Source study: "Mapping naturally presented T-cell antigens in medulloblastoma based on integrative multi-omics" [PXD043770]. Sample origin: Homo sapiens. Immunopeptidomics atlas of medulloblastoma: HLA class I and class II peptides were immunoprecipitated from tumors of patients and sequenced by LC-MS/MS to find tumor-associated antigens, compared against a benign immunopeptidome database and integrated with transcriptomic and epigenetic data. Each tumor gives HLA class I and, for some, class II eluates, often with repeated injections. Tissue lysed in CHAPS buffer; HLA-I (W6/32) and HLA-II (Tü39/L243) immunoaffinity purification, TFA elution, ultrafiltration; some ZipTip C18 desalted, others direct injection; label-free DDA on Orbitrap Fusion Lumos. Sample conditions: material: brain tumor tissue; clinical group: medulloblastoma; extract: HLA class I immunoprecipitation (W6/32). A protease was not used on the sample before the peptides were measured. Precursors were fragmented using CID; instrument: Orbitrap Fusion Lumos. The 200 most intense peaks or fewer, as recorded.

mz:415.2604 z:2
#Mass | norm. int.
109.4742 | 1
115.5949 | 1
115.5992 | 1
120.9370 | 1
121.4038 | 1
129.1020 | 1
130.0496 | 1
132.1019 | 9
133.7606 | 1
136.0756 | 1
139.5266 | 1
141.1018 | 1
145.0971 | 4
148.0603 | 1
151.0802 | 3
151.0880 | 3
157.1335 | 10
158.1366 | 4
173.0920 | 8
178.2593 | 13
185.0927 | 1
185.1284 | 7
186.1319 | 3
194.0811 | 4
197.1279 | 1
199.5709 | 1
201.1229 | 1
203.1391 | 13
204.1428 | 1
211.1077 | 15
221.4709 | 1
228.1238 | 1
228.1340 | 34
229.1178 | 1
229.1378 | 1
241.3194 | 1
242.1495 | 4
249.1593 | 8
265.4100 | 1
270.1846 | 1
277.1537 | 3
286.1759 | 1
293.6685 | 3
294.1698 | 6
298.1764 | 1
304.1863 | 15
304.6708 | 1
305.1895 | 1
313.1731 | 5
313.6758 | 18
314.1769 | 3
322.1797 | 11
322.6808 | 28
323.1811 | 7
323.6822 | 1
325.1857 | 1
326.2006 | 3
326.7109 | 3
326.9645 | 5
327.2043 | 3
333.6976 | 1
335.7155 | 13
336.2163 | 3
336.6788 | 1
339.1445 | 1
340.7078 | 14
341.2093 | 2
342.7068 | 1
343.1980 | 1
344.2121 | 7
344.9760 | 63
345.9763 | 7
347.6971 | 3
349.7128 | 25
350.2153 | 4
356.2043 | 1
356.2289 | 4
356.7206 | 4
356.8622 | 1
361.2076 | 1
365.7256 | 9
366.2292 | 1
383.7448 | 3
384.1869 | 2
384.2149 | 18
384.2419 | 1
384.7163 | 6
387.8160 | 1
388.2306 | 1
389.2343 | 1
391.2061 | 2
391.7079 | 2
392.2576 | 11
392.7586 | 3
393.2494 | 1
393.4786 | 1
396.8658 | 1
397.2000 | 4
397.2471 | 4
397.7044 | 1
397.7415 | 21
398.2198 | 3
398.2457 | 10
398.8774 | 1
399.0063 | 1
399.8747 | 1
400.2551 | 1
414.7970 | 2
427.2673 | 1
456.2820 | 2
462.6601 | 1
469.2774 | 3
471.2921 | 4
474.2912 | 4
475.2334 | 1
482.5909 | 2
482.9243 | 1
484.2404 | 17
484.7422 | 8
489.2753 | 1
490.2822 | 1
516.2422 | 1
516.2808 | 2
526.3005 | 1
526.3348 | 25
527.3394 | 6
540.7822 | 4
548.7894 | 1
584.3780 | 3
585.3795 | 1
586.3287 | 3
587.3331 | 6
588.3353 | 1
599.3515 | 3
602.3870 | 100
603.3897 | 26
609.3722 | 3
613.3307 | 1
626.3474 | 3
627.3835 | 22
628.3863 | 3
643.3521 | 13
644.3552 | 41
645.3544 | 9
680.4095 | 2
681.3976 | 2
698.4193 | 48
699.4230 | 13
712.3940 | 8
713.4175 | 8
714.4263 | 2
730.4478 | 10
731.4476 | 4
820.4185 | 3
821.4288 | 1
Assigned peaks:
132.1019: y1 +I
203.1391: y2 +A
304.1863: y3 +T
474.2912: y5 +AV
602.3870: y6 +K
730.4478: y7 +Q
365.7256: y7++
228.1340: b2 +VQ
356.2289: b3 +K
427.2673: b4 +A
526.3348: b5 +V
627.3835: b6 +T
698.4193: b7 +A
349.7128: b7++
185.1284: y2-H2O
286.1759: y3-H2O
456.2820: y5-H2O
584.3780: y6-H2O
713.4175: y7-NH3
356.7206: y7-H2O++
211.1077: b2-NH3
609.3722: b6-H2O
680.4095: b7-H2O
681.3976: b7-NH3
340.7078: b7-H2O++
145.0971: internal-TA-CO
173.0920: internal-TA
201.1229: internal-VT
343.1980: internal-AVTA
400.2551: internal-KAVT
204.1428: y2 iso1
229.1378: b2 iso1
305.1895: y3 iso1
341.2093: b7-H2O++ iso1
350.2153: b7++ iso1
366.2292: y7++ iso1
527.3394: b5 iso1
585.3795: y6-H2O iso1
603.3897: y6 iso1
628.3863: b6 iso1
699.4230: b7 iso1
714.4263: y7-NH3 iso1
731.4476: y7 iso1
Sequence: VQKAVTAI - 99%
Mods: none | Elemental formula: C37H68N10O11 | Theoretical neutral mass: 828.5069 Da | Error: -0.8 ppm | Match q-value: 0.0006 | Protein's organism: Homo sapiens | Order taken from the database: none